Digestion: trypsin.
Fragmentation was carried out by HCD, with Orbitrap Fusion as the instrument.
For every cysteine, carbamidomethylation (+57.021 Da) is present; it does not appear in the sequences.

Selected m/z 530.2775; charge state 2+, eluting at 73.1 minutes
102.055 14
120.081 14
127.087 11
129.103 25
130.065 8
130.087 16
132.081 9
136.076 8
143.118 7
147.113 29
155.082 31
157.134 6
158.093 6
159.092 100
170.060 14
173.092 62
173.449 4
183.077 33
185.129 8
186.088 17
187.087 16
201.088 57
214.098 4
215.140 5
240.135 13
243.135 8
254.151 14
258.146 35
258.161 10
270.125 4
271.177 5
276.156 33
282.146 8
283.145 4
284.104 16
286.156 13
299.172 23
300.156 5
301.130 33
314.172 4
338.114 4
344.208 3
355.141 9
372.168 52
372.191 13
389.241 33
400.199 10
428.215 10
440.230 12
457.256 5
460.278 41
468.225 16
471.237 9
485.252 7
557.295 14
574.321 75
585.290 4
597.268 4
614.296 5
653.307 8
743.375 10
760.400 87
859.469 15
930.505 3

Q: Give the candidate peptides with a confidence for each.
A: {"EAVWNALEK": "99%"}

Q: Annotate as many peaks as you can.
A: 159.092 [Imm-W] | 760.400 [y6] | 574.321 [y5] | 173.092 [a2] | 201.088 [b2] | 372.168 [int. WNA] | 460.278 [y4] | 258.146 [y2-H2O] | 183.077 [b2-H2O] | 301.130 [int. WN] | 389.241 [y3] | 276.156 [y2] | 147.113 [y1] | 129.103 [y1-H2O] | 299.172 [int. NAL] | 186.088 [int. NA] | 468.225 [b4-H2O] | 130.087 [y1-NH3] | 859.469 [y7] | 557.295 [y5-NH3] | 102.055 [a1] | 286.156 [int. VW] | 372.191 [y6-NH3^2+] | 258.161 [int. VW-CO] | 400.199 [int. VWN] | 428.215 [int. NALE] | 743.375 [y6-NH3] | 471.237 [int. AVWN] | 243.135 [int. LE] | 282.146 [b3-H2O] | 185.129 [int. AL] | 653.307 [b6-H2O] | 485.252 [int. WNAL] | 157.134 [int. AL-CO] | 158.093 [int. NA-CO] | 215.140 [int. LE-CO] | 300.156 [b3] | 314.172 [int. ALE] | 930.505 [y8]

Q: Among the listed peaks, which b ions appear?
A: b2 and b3.

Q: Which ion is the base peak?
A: Ion Imm-W is the peak at m/z 159.092: the immonium ion of tryptophan.

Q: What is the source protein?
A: FMN-binding domain protein (HMPREF0397_0846, D5RCB1), residues 129 to 137.